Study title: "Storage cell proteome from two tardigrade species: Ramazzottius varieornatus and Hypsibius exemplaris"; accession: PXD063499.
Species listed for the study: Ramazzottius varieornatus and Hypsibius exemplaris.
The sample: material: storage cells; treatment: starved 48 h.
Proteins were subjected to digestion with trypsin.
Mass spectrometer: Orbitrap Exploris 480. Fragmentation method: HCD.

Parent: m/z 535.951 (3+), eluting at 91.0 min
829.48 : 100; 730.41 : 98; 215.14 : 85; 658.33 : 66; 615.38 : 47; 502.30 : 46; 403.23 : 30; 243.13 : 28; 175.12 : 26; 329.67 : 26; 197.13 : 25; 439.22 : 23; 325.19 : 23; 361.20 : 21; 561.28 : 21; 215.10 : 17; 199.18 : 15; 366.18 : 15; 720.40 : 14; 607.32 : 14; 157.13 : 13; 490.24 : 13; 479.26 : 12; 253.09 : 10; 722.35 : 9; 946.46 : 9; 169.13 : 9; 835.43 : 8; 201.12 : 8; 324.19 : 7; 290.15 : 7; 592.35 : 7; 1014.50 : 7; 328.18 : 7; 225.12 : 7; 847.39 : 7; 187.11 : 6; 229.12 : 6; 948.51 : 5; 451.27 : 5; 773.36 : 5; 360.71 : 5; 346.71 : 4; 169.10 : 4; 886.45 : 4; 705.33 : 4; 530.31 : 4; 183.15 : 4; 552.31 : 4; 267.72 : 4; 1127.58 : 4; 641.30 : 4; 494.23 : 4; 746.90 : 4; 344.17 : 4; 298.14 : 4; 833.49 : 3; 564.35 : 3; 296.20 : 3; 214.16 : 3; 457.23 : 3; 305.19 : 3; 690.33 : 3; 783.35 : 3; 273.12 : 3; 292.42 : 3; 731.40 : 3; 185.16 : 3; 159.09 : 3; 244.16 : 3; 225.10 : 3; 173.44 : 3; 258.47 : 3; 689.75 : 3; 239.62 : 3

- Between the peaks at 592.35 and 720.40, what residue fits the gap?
  Measured gap 128.05 versus residue mass 128.06: a match to glutamine (Q).

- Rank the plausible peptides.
  ILDHIQLDPAEWR
Confidence in the match: 0.99
Not ruled out: none

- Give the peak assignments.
  159.09 Imm-W; 175.12 y1; 199.18 a2; 298.14 int. PAE; 324.19 b3-H2O; 329.67 y5^2; 344.17 y2-NH3; 360.71 b6^2; 361.20 y2; 366.18 int. LDH; 451.27 a4; 479.26 b4; 490.24 y3; 494.23 int. DHIQ; 561.28 y4; 564.35 a5; 592.35 b5; 641.30 y5-NH3; 658.33 y5; 720.40 b6; 773.36 y6; 833.49 b7; 886.45 y7; 948.51 b8; 1014.50 y8; 1127.58 y9